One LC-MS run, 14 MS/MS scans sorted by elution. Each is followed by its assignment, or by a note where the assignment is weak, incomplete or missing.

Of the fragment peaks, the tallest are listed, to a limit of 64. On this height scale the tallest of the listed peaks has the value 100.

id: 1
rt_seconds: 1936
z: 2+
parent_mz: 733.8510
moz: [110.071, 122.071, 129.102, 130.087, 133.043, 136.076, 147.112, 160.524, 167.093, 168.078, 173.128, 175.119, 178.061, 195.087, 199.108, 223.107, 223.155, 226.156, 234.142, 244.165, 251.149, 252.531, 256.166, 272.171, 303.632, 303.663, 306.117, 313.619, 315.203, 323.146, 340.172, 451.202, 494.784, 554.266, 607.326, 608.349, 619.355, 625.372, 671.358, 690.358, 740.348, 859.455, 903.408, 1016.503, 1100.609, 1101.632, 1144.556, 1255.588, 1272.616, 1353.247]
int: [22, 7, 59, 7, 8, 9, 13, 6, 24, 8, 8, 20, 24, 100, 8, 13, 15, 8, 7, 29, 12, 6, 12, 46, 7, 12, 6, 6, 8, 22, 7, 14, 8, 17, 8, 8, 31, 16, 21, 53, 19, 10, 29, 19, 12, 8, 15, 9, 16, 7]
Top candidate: HGQQC[+57.0215]LK[+58.0055]MPGPR
Confidence: 0.35
Also possible: anything else, probability 0.65
Explained peaks: 110.071 is H immonium; 133.043 is C(cam) immonium; 167.093 is a2; 175.119 is y1; 195.087 is b2; 272.171 is y2; 306.117 is b3-NH3; 323.146 is b3; 451.202 is b4; 1016.503 is y8; 1144.556 is y9; 1255.588 is y10-NH3; 1272.616 is y10

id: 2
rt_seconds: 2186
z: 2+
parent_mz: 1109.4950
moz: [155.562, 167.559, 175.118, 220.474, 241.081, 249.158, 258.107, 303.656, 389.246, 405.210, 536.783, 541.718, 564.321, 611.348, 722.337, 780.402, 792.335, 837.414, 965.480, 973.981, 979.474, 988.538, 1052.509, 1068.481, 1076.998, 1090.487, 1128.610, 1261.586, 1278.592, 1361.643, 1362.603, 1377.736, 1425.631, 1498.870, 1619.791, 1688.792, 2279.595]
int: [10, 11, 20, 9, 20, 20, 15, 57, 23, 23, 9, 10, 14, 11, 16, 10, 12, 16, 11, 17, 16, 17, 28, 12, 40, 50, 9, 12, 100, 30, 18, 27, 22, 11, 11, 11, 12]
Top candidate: IYQEEEM[+15.9949]PESGAGSEFNRK at M+1
Confidence: 0.90
Cleavages seen: 7 of 18; Protein match: General transcription factor IIF subunit 1 (GTF2F1, P35269); Order not shown by the fragments: I1-Q3, P8-E9, G11-A12, G13-E15, F16-K19
Explained peaks: 249.158 is a2; 405.210 is b3; 564.321 is y4; 792.335 is b6; 837.414 is y7; 965.480 is y9; 1052.509 is y10; 1278.592 is y12; 1425.631 is y13

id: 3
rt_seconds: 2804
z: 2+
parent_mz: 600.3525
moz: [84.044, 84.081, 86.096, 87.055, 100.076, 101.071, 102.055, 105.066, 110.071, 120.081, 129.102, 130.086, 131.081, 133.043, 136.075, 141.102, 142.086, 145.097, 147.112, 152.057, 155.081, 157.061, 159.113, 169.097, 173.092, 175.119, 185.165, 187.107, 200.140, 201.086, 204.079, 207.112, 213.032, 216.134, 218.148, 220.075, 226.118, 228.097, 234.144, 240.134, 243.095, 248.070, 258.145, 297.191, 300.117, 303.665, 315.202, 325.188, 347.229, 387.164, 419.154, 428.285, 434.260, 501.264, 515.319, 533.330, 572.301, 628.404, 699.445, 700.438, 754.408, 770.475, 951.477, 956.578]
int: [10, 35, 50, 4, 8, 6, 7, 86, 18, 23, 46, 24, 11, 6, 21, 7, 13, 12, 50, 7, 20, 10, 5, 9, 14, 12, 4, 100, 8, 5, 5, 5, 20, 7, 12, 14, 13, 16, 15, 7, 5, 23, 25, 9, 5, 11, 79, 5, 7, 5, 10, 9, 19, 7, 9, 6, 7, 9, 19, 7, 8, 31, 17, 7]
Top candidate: ATAK[+58.0055]AALSLPAK
Confidence: 0.75
Also possible: anything else, probability 0.25
Explained peaks: 84.081 is K-NH3 immonium; 86.096 is L/I immonium; 129.102 is y1-H2O; 130.086 is y1-NH3; 145.097 is a2; 147.112 is y1; 155.081 is b2-H2O; 173.092 is b2; 200.140 is y2-H2O; 216.134 is a3; 218.148 is y2; 226.118 is b3-H2O; 297.191 is y3-H2O; 315.202 is y3; 428.285 is y4; 501.264 is b5; 515.319 is y5; 572.301 is b6; 628.404 is y6; 699.445 is y7; 754.408 is b8-H2O; 770.475 is y8; 956.578 is y9

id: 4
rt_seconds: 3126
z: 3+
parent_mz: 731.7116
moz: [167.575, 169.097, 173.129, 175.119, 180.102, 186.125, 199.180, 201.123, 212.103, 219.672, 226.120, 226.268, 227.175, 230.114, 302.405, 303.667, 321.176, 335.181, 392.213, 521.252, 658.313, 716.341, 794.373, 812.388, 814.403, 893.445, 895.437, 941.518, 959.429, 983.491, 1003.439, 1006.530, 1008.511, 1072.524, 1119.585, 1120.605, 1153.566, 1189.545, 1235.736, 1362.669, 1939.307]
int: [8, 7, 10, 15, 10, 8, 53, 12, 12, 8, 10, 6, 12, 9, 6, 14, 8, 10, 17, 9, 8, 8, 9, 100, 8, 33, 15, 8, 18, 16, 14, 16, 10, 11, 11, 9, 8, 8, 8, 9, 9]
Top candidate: LLPAGHSVSGSLLM[+15.9949]PGHEASSK at M+2
Confidence: 0.90
Cleavages seen: 8 of 21; Protein match: Neugrin (NGRN, Q9NPE2); Order not shown by the fragments: P3-S11, P15-G16, S20-K22
Explained peaks: 169.097 is internal PA; 173.129 is internal SL-CO; 199.180 is a2; 201.123 is internal SL; 226.120 is internal PAG; 227.175 is b2; 321.176 is y3; 392.213 is y4; 521.252 is y5; 658.313 is y6; 794.373 is y8-H2O; 812.388 is y8; 959.429 is y9; 1006.530 is b11; 1008.511 is y10-CH4SO

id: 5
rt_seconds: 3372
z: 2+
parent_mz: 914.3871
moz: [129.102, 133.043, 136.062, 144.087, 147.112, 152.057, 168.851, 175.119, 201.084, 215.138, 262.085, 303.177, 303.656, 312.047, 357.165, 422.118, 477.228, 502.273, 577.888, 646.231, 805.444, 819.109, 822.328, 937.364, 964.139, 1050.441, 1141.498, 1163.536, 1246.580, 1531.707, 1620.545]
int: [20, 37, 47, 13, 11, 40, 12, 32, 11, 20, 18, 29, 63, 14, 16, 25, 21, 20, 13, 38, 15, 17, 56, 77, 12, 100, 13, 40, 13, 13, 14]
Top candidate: ELC[+57.0215]NM[+15.9949]ILDC[+57.0215]C[+57.0215]AQQR at M+1
Confidence: 0.99
Cleavages seen: 7 of 13; Protein match: Pre-mRNA-splicing factor CWC22 homolog (CWC22, Q9HCG8); Order not shown by the fragments: E1-M5, A11-Q12
Explained peaks: 133.043 is C(cam) immonium; 175.119 is y1; 215.138 is a2; 262.085 is internal NM[+15.9949]; 303.177 is y2; 422.118 is internal C[+57.0215]NM[+15.9949]; 502.273 is y4; 646.231 is b5-H2O; 822.328 is y6; 937.364 is y7; 1050.441 is y8; 1163.536 is y9

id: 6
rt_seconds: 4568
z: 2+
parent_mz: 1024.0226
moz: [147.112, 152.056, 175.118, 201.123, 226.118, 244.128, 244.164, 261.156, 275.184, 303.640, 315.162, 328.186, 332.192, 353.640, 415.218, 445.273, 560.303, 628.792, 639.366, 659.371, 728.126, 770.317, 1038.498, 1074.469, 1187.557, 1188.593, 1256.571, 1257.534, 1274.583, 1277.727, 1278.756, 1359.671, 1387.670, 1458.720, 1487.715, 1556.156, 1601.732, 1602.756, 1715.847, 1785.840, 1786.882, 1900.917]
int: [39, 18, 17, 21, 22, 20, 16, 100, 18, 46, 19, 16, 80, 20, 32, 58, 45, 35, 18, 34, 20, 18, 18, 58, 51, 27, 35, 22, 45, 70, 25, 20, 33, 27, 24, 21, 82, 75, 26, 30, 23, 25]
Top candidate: TGEADREVSEISIVDIANK at M+1
Confidence: 0.99
Cleavages seen: 9 of 18; Protein match: Golgin subfamily B member 1 (GOLGB1, Q14789); Order not shown by the fragments: T1-E10
Explained peaks: 147.112 is y1; 201.123 is internal IS; 244.128 is y2-NH3; 261.156 is y2; 315.162 is y3-NH3; 328.186 is internal IVD; 332.192 is y3; 415.218 is internal SIVD; 445.273 is y4; 560.303 is y5; 628.792 is b12-H2O²⁺; 659.371 is y6; 1074.469 is b10; 1187.557 is b11; 1256.571 is b12-H2O; 1274.583 is b12; 1359.671 is a13; 1387.670 is b13

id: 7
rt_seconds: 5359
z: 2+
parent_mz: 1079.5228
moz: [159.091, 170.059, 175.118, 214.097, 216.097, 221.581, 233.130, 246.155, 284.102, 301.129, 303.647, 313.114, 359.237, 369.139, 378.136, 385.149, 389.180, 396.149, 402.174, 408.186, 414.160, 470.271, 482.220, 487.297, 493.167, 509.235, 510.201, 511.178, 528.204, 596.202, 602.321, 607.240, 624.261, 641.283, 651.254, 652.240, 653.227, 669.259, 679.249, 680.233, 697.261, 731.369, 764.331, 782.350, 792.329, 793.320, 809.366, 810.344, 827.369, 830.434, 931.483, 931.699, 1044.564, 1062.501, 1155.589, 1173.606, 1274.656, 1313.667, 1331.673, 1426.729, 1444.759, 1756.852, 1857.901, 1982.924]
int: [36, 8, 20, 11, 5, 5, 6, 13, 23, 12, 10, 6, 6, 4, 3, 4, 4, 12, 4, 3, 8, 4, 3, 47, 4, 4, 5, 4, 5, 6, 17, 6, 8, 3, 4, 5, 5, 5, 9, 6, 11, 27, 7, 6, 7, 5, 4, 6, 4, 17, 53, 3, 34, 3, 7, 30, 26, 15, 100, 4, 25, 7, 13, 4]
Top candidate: WNTD[-18.0106]NTLGTEITVEDQLAR
Confidence: 0.85
Also possible: anything else, probability 0.15
Cleavages seen: 15 of 18; Protein match: Non-selective voltage-gated ion channel VDAC1 (VDAC1, P21796); Order not shown by the fragments: W1-N2, D4-T6
Explained peaks: 159.091 is W immonium; 175.118 is y1; 216.097 is internal NT; 246.155 is y2; 284.102 is b2-NH3; 301.129 is b2; 313.114 is internal NTD[-18.0106]; 359.237 is y3; 385.149 is b3-NH3; 402.174 is b3; 414.160 is internal TD[-18.0106]NT; 470.271 is y4-NH3; 487.297 is y4; 596.202 is b5-NH3; 602.321 is y5; 697.261 is b6-NH3; 731.369 is y6; 810.344 is b7-NH3; 827.369 is b7; 830.434 is y7; 931.483 is y8; 1044.564 is y9; 1155.589 is y10-H2O; 1173.606 is y10; 1274.656 is y11; 1313.667 is y12-H2O; 1331.673 is y12; 1426.729 is y13-H2O; 1444.759 is y13; 1756.852 is y16; 1857.901 is y17

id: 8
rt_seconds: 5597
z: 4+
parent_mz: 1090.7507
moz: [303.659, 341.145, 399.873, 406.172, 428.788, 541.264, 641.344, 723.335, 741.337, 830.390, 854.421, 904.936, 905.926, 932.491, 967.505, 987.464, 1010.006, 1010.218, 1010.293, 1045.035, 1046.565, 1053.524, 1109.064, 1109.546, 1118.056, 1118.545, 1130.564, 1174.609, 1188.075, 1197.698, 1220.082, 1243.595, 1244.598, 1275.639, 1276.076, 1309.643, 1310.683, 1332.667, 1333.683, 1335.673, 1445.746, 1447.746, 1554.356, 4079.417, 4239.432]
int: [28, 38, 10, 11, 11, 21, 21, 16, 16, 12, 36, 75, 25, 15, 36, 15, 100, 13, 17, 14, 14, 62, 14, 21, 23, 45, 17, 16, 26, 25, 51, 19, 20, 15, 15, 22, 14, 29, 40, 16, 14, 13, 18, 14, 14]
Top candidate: IPQDSIAEIYNQC[+57.0215]EEQGM[+15.9949]ESPLPAEDDNAIREHLC[+57.0215]IR at M+3
Confidence: 0.85
Also possible: anything else, probability 0.15
Cleavages seen: 11 of 36; Protein match: Nuclear pore complex protein Nup107 (NUP107, P57740); Order not shown by the fragments: I1-S5, I6-E8, Q12-Q16, G17-M18, P21-L22, P23-D27, N28-R37
Explained peaks: 341.145 is internal PQD; 406.172 is internal YNQ; 541.264 is b5; 641.344 is y10²⁺; 854.421 is b8; 904.936 is y15²⁺; 967.505 is b9; 1010.006 is y17²⁺; 1053.524 is y18²⁺; 1109.546 is y19-NH3²⁺; 1118.056 is y19²⁺; 1130.564 is b10; 1188.075 is y21-CH4SO²⁺; 1220.082 is y21²⁺; 1244.598 is b11

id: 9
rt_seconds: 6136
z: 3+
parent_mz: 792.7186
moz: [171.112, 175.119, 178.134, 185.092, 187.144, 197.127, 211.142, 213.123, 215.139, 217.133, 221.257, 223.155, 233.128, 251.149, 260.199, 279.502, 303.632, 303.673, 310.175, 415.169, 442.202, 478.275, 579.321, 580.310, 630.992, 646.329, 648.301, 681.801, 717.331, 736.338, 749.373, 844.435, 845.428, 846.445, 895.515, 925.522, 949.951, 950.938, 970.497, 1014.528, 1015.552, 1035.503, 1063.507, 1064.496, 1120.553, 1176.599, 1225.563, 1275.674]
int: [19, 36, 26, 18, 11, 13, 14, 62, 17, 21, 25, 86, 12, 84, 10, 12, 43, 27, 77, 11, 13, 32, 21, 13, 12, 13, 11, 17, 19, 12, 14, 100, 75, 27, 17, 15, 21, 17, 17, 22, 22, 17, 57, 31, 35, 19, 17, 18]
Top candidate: HLGGIPWTYAEDAVPTLTPC[+57.0215]R plus a sodium ion in place of a proton (+21.982 Da), site not determined
Confidence: 0.40
Also possible: anything else, probability 0.60
Explained peaks: 175.119 is y1; 223.155 is a2; 251.149 is b2; 415.169 is y3-NH3; 478.275 is b5; 646.329 is y5; 681.801 is b12²⁺; 717.331 is b13²⁺; 844.435 is y7; 949.951 is y16²⁺; 1014.528 is y9; 1063.507 is y19²⁺

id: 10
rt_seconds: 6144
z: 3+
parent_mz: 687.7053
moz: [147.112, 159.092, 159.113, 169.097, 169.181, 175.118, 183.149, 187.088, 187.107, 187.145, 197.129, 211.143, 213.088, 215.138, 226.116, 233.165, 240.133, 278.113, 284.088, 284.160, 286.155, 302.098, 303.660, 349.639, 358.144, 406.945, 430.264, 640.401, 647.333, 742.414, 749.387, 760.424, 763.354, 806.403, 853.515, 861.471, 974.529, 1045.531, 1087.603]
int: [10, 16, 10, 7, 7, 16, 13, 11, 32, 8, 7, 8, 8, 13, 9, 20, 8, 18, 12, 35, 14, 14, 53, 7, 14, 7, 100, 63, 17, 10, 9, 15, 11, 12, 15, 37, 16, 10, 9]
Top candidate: LFEM[+15.9949]VLGPAAYNVPLPK[+58.0055]K
Confidence: 0.70
Also possible: anything else, probability 0.30
Explained peaks: 147.112 is y1; 226.116 is internal GPA; 233.165 is a2; 240.133 is internal PAA; 430.264 is y3; 640.401 is y5; 742.414 is b7-CH4SO; 749.387 is b6; 806.403 is b7; 853.515 is y7; 974.529 is y17²⁺; 1045.531 is b10; 1087.603 is y9

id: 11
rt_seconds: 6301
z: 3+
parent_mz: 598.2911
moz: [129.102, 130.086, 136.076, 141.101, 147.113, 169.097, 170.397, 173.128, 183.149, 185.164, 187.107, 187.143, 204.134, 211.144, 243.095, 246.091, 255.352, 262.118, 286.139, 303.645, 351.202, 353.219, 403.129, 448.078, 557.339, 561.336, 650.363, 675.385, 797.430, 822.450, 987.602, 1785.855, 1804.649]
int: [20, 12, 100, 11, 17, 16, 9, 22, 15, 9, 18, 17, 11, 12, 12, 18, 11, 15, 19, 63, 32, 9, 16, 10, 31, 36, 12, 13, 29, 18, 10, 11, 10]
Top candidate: ESGM[+15.9949]SSLYVFNPIFGK at M+1
Confidence: 0.90
Cleavages seen: 6 of 15; Protein match: ER membrane protein complex subunit 1 (EMC1, Q8N766); Order not shown by the fragments: E1-V9, P12-I13
Explained peaks: 129.102 is y1-H2O; 130.086 is y1-NH3; 136.076 is Y immonium; 147.113 is y1; 183.149 is internal PI-CO; 187.107 is y2-NH3; 204.134 is y2; 211.144 is internal PI; 262.118 is internal FN; 351.202 is y3; 403.129 is b4-H2O; 561.336 is y5; 675.385 is y6; 822.450 is y7

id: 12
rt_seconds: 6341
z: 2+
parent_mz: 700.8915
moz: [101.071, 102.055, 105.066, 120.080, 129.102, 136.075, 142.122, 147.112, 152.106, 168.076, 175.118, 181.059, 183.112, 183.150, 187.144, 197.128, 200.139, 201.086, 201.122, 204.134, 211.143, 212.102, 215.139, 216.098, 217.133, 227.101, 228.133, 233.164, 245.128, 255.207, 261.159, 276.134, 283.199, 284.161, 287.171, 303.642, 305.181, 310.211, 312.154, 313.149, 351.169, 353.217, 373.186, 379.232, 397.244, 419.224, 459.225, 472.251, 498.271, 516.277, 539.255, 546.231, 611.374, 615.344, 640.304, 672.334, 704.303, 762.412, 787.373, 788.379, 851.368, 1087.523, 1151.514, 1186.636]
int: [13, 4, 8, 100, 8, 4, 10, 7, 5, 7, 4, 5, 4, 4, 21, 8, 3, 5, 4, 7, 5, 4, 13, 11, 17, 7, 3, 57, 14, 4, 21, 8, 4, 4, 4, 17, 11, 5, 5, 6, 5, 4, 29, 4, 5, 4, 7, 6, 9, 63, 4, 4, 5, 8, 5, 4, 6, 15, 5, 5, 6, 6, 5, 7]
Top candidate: LTLD[-18.0106]TIFVPNTGK
Confidence: 0.70
Also possible: LTLDT[-18.0106]IFVPNTGK, probability 0.15; anything else, probability 0.15
The fragments leave the site open.
Protein match: Non-selective voltage-gated ion channel VDAC3 (VDAC3, Q9Y277)
Explained peaks (first sequence): 120.080 is F immonium; 129.102 is y1-H2O; 147.112 is y1; 187.144 is a2; 197.128 is b2-H2O; 204.134 is y2; 212.102 is internal PN; 215.139 is b2; 216.098 is internal NT; 233.164 is internal IF-CO; 261.159 is internal IF; 287.171 is y3-H2O; 305.181 is y3; 310.211 is b3-H2O; 312.154 is internal TLD[-18.0106]; 313.149 is internal PNT; 419.224 is y4; 459.225 is internal D[-18.0106]TIF; 516.277 is y5; 615.344 is y6; 762.412 is y7; 1186.636 is y11

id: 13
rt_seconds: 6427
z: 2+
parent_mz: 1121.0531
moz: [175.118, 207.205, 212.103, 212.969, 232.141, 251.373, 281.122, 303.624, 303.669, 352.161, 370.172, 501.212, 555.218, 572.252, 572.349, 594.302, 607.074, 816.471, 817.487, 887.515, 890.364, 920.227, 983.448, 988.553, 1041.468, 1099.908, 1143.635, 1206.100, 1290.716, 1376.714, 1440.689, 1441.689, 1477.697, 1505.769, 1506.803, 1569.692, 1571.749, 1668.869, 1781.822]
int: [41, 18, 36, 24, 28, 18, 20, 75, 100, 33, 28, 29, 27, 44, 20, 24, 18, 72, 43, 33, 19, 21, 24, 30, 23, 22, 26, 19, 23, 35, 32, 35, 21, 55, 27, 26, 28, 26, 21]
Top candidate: NPSAMAVESFM[+15.9949]ATAPFVQIGR at M+1
Confidence: 0.90
Cleavages seen: 10 of 20; Protein match: Transmembrane protein 43 (TMEM43, Q9BTV4); Order not shown by the fragments: N1-P2, S3-A4, V7-A12, P15-F16, V17-I19
Explained peaks: 175.118 is y1; 212.103 is b2; 232.141 is y2; 281.122 is b3-H2O; 352.161 is b4-H2O; 370.172 is b4; 501.212 is b5; 555.218 is b6-NH3; 572.252 is b6; 572.349 is y5; 816.471 is y7; 887.515 is y8; 988.553 is y9; 1505.769 is y14-CH4SO

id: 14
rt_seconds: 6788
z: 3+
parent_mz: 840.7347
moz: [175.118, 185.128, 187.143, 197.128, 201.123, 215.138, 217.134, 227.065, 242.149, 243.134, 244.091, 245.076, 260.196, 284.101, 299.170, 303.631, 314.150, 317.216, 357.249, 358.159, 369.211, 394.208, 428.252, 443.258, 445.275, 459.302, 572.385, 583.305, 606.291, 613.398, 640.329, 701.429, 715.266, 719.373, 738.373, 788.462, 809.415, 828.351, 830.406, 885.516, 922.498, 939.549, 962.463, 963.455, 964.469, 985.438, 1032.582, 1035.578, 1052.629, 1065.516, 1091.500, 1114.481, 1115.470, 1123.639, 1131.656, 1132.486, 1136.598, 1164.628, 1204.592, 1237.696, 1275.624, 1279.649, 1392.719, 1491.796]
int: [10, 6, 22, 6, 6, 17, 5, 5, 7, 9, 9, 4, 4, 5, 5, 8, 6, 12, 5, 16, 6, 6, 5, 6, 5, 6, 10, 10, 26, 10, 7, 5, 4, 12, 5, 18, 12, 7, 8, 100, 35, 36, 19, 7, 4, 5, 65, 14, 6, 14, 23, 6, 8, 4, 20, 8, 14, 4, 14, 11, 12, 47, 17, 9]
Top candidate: WNTDNTLGTEIAIEDQIC[+57.0215]Q[+0.9840]GLK
Confidence: 0.90
Cleavages seen: 9 of 21; Protein match: Non-selective voltage-gated ion channel VDAC2 (VDAC2, P45880); Order not shown by the fragments: W1-E10, D15-Q16, C18-Q19, L21-K22
Explained peaks: 260.196 is y2; 284.101 is b2-NH3; 317.216 is y3; 358.159 is internal IED; 428.252 is y4-H2O; 606.291 is y5; 715.266 is b6-NH3; 719.373 is y6; 828.351 is b7-NH3; 830.406 is y7-NH3; 962.463 is y8; 985.438 is b9-H2O; 1091.500 is y9; 1114.481 is b10-H2O; 1115.470 is b10-NH3; 1132.486 is b10; 1204.592 is y10; 1275.624 is y11

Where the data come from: The study covers Caenorhabditis elegans and Homo sapiens. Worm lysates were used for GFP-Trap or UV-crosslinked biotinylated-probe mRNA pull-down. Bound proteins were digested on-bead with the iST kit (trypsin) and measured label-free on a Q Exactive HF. The digestion used trypsin. Spectra were acquired by HCD fragmentation; the instrument was Q Exactive HF.